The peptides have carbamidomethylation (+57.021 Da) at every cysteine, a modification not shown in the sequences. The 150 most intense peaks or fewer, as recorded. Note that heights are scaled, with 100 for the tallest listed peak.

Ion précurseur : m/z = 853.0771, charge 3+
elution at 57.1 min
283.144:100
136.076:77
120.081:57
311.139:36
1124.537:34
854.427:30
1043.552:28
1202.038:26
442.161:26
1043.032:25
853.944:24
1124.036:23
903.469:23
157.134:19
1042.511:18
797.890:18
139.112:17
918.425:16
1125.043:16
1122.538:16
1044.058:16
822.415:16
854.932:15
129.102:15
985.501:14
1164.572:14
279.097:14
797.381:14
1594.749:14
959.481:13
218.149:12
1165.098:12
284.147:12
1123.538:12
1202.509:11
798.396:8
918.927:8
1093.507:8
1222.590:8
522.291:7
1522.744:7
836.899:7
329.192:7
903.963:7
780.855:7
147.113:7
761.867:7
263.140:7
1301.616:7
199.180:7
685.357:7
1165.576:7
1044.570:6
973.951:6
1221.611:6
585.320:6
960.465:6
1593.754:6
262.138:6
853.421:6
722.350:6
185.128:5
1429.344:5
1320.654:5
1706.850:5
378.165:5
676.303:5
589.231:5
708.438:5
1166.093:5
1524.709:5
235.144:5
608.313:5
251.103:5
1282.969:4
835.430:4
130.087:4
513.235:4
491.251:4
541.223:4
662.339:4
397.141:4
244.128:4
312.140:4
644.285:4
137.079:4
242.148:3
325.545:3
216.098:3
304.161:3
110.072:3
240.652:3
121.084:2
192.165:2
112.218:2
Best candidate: FYYDYVLASDVVYHHYFLDK
Assignment confidence: 99%
Other candidates: none found
Modified residues: none
Elemental formula: C126H165N25O33
Theoretical neutral mass: 2556.2002 Da
Backbone bonds with an ion: 16 of 19
Taxon: Homo sapiens
Labelled peaks: 110.072 -> immonium H | 120.081 -> immonium F | 121.084 -> immonium F isotope | 129.102 -> y1-H2O | 130.087 -> y1-NH3 | 136.076 -> immonium Y | 137.079 -> immonium Y isotope | 147.113 -> y1 | 157.134 -> internal LA-CO | 185.128 -> internal LA | 235.144 -> internal YV-CO | 244.128 -> y2-H2O | 251.103 -> internal YD-CO | 262.138 -> y2 | 263.140 -> internal YV | 279.097 -> internal YD | 283.144 -> a2 | 284.147 -> a2 isotope | 311.139 -> b2 | 312.140 -> b2 isotope | 378.165 -> internal DYV | 442.161 -> internal YYD | 491.251 -> internal DYVL | 522.291 -> y4 | 589.231 -> b4 | 685.357 -> y5 | 761.867 -> y12++ | 797.381 -> y13++ | 797.890 -> y13++ isotope | 798.396 -> y13++ 2nd isotope | 822.415 -> y6 | 903.469 -> y15++ | 903.963 -> y15++ isotope | 959.481 -> y7 | 1042.511 -> y17++ | 1122.538 -> y8 | 1123.538 -> y8 isotope | 1124.036 -> y18++ | 1124.537 -> y18++ isotope | 1125.043 -> y18++ 2nd isotope | 1221.611 -> y9 | 1320.654 -> y10 | 1522.744 -> y12 | 1593.754 -> y13 | 1706.850 -> y14

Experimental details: The biological source of the sample is Homo sapiens. Ions fragmented via HCD.